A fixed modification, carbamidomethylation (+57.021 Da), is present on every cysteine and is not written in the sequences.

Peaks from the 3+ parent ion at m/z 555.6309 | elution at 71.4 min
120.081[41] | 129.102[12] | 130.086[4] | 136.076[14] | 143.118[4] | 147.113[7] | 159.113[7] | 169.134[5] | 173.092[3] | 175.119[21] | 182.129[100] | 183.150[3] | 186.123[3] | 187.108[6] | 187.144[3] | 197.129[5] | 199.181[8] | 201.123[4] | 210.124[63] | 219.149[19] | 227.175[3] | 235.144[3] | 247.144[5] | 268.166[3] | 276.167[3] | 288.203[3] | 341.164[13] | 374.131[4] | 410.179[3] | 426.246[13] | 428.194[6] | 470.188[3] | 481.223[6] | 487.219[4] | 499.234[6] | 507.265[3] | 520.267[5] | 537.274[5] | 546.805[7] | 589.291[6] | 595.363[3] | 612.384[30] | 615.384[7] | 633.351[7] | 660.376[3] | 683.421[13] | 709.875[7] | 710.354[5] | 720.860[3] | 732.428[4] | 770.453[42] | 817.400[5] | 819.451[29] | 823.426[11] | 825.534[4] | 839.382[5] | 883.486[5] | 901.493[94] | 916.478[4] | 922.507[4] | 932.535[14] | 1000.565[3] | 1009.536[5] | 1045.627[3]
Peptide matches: {"VFSN[+0.9840]GNLISVLCGKR": "high, 85%", "VFSNGN[+0.9840]LISVLCGKR": "very low, 10%"}
Same sequence; the site is what is uncertain.
PTMs: deamidation on N4
Monoisotopic mass: 1663.8716 Da
Explained intensity: 21%
Cleavages seen: 7 of 14
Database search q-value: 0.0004
Protein match: Complement component 1, r subcomponent (A0A8P4KMZ6)
Location: 72-86
Organism: Dicentrarchus labrax
Measured neutral mass: 1663.871 Da
Residues the ladder does not order: V1-F2, S3-N6, S9-V10, C12-K14
Marked peaks, assuming the first: 175.119: y1; 520.267: y4; 633.351: y5; 819.451: y7; 932.535: y8; 1045.627: y9; 709.875: y13 2+; 247.144: b2; 219.149: a2; 374.131: internal SN[+0.9840]GN; 120.081: immonium F

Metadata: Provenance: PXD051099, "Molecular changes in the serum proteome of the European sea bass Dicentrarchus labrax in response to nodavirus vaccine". Material from Dicentrarchus labrax was analysed. Recorded for this sample: material: blood serum. The digest was prepared with trypsin. Acquisition instrument: Orbitrap Exploris 480.